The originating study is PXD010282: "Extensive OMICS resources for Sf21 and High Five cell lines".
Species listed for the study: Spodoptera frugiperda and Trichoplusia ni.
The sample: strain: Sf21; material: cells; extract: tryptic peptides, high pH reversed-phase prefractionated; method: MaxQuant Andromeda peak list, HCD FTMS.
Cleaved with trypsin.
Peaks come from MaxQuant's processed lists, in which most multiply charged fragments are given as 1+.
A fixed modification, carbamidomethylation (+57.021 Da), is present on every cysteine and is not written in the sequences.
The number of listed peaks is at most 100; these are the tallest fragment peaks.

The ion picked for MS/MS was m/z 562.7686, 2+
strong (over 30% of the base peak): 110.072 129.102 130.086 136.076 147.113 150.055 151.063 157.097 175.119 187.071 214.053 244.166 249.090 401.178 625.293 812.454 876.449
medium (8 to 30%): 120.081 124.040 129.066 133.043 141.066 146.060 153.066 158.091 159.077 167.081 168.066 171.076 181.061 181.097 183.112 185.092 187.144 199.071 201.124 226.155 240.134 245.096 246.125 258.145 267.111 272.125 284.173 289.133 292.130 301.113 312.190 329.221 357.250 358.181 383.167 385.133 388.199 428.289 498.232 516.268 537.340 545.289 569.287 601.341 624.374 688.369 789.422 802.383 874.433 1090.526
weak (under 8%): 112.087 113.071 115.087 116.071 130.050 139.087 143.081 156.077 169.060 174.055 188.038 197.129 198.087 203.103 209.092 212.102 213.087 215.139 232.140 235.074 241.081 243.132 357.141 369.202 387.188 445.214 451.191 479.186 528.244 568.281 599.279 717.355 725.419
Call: TM(ox)STSPM(ox)LPK, very strong
Mods: oxidation on M2 and oxidation on M7
Elemental formula: C46H81N11O17S2
Monoisotopic mass: 1123.5253 Da
Backbone bonds with an ion: 7 of 9
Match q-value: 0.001
Protein match: Scavenger receptor class B member 1 (LOC118280286, A0A9R0DJ25)
Taxon: Spodoptera frugiperda
Precursor neutral mass: 1123.523 Da
Residues whose order the peaks leave open: T1-M2, P6-M7
Interpreted peaks:
147.113  y1
244.166  y2
357.250  y3
601.341  y5
688.369  y6
789.422  y7
876.449  y8
249.090  b2
129.102  y1-H2O
130.086  y1-NH3
226.155  y2-H2O
537.340  y5-CH4SO
624.374  y6-CH4SO
725.419  y7-CH4SO
812.454  y8-CH4SO
185.092  b2-CH4SO
272.125  b3-CH4SO